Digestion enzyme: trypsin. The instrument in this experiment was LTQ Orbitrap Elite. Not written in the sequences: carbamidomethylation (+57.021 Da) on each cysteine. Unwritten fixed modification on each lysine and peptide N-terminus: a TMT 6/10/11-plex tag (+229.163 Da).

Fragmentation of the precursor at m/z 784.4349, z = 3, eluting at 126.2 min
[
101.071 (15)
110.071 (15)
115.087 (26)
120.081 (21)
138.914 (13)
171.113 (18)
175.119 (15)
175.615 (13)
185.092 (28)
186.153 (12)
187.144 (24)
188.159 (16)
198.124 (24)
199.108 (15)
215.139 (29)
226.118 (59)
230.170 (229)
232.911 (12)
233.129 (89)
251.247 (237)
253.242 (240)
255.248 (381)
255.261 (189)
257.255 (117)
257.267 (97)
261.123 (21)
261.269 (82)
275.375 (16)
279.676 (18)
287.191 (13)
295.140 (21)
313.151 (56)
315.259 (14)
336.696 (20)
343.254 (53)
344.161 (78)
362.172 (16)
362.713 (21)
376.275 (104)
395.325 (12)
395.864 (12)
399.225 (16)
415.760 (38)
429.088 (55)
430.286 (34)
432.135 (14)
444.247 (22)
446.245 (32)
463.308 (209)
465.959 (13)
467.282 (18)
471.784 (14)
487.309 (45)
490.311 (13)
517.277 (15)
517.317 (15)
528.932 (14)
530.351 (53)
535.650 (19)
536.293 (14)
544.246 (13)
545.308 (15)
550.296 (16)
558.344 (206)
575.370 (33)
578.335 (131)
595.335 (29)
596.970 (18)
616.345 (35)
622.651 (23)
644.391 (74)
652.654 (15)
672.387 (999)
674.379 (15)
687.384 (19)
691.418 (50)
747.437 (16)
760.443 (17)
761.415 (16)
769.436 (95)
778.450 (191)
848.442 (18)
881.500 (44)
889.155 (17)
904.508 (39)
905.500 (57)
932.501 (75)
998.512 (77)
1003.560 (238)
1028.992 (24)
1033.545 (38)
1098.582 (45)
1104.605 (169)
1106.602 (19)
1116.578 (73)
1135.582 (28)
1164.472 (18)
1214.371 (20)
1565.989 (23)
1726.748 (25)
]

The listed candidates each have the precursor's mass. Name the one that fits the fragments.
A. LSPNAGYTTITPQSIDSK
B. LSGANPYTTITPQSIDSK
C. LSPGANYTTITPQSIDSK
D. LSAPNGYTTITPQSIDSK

B - LSGANPYTTITPQSIDSK.

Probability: 99%
Assignments: {"y_1": 376.275, "y_2": 463.308, "y_3": 578.335, "y_4": 691.418, "y_5": 778.450, "y_7": 1003.560, "y_8": 1104.605, "b_1": 343.254, "b_2": 430.286, "b_3": 487.309, "b_4": 558.344, "b_5": 672.387, "b_6": 769.436, "b_7": 932.501, "b_8": 1033.545, "y_5-H2O": 760.443, "b_9-H2O": 1116.578, "a_1": 315.259, "a_4": 530.351, "a_5": 644.391, "a_7": 904.508, "internal-TP-CO": 171.113, "internal-TI-CO": 187.144, "internal-PQ-CO": 198.124, "internal-TP": 199.108, "internal-TI": 215.139, "internal-PQ": 226.118, "internal-PY-CO": 233.129, "internal-PY": 261.123, "internal-PQS-H2O": 295.140, "internal-PQS": 313.151, "internal-PYT-H2O": 344.161, "internal-PYT": 362.172, "Q immonium": 101.071, "cleaved tag": 230.170}